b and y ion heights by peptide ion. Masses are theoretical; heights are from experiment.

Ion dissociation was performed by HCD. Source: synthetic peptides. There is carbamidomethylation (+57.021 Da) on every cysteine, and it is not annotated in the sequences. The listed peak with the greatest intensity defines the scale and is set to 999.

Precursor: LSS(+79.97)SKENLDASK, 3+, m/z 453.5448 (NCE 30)
147.113;440 = y1
201.123;220 = b2
234.145;519 = y2
305.182;639 = y3
420.209;579 = y4
452.740;110 = y8++
496.256;210 = y9++
533.293;250 = y5
579.756;120 = y10++
623.272;100 = y11++
647.336;390 = y6
776.378;999 = y7
904.473;90 = y8

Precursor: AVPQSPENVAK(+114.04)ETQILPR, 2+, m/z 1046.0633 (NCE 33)
171.113;50 = b2
175.119;100 = y1
268.166;20 = b3
272.172;629 = y2
385.256;450 = y3
396.224;20 = b4
483.256;60 = b5
498.340;140 = y4
585.336;30 = y9++
626.398;100 = y5
691.891;30 = y11++
727.446;350 = y6
756.412;20 = y12++
804.939;370 = y13++
823.394;90 = b8
848.455;230 = y14++
856.489;420 = y7
961.010;929 = y16++
1098.627;390 = y8
1169.664;999 = y9
1268.732;250 = y10
1382.775;240 = y11
1511.818;100 = y12
1608.870;849 = y13
1695.902;330 = y14
1823.961;40 = y15
1921.014;40 = y16

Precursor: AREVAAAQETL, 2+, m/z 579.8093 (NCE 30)
132.102;260 = y1
228.146;20 = b2
233.150;839 = y2
299.669;60 = b6++
335.188;360 = b7++
357.188;30 = b3
362.192;80 = y3
399.217;230 = b8++
456.257;140 = b4
463.738;340 = b9++
490.251;50 = y4
514.262;250 = b10++
527.294;290 = b5
561.288;20 = y5
598.331;779 = b6
669.368;959 = b7
797.426;939 = b8
926.469;999 = b9
1027.517;100 = b10

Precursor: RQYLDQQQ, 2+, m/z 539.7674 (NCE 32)
147.076;390 = y1
275.135;130 = y2
285.167;180 = b2
338.674;60 = b5++
448.230;310 = b3
466.733;70 = b7++
561.314;490 = b4
676.341;999 = b5
804.400;729 = b6
932.458;380 = b7

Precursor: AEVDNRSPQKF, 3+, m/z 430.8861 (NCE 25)
166.086;40 = y1
201.087;290 = b2
294.181;80 = y2
438.738;160 = y7++
496.251;230 = y8++
519.293;30 = y4
545.786;999 = y9++
606.325;10 = y5
610.307;280 = y10++
991.496;20 = y8

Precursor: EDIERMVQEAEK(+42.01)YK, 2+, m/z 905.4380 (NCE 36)
147.113;599 = y1
245.077;150 = b2
310.176;739 = y2
358.161;40 = b3
480.282;529 = y3
565.761;50 = b9++
609.324;150 = y4
643.305;190 = b5
662.340;90 = y10++
680.361;190 = y5
774.345;180 = b6
783.403;240 = y12++
809.404;40 = y6
873.413;250 = b7
937.463;30 = y7
1001.472;320 = b8
1130.515;509 = b9
1167.571;50 = y9
1201.552;340 = b10
1330.594;999 = b11
1500.700;270 = b12
1663.763;90 = b13